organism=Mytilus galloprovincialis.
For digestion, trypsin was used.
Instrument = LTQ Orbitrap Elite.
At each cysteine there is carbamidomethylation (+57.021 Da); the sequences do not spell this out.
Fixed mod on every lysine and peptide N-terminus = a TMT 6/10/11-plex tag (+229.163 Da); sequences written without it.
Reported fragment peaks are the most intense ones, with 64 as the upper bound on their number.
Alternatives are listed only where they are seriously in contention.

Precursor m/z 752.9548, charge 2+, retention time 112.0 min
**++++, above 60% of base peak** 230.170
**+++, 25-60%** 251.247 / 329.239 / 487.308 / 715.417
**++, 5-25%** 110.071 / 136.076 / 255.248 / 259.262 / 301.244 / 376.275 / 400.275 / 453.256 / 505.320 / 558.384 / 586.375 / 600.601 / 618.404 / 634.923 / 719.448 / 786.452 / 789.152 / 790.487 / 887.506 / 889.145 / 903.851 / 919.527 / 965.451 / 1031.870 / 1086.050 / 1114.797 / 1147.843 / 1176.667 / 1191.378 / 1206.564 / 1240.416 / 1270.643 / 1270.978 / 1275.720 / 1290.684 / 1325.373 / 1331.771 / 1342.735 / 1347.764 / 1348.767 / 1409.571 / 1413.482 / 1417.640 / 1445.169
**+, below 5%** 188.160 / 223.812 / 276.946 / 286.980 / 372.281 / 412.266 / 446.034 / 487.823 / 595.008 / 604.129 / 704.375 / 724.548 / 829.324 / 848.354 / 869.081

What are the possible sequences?
VASVEATLEK
Conf.: very strong
Next best: n/a

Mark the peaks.
230.170 cleaved tag
301.244 a1
329.239 b1
372.281 a2
376.275 y1
400.275 b2
487.308 b3
505.320 y2
558.384 a4
586.375 b4
618.404 y3
715.417 b5
719.448 y4
786.452 b6
790.487 y5
887.506 b7
919.527 y6
1176.667 y9

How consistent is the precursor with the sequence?
The theoretical value, m/z 752.9530, yields a relative error of +2.4 ppm.

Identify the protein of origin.
Vitellinogen open beta-sheet domain-containing protein (MGAL_10B011716, A0A8B6HL13), residues 2493 to 2502; number of other genes with the same peptide: 1.

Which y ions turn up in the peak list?
y1, y2, y3, y4, y5, y6 and y9.

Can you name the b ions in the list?
b1, b2, b3, b4, b5, b6 and b7.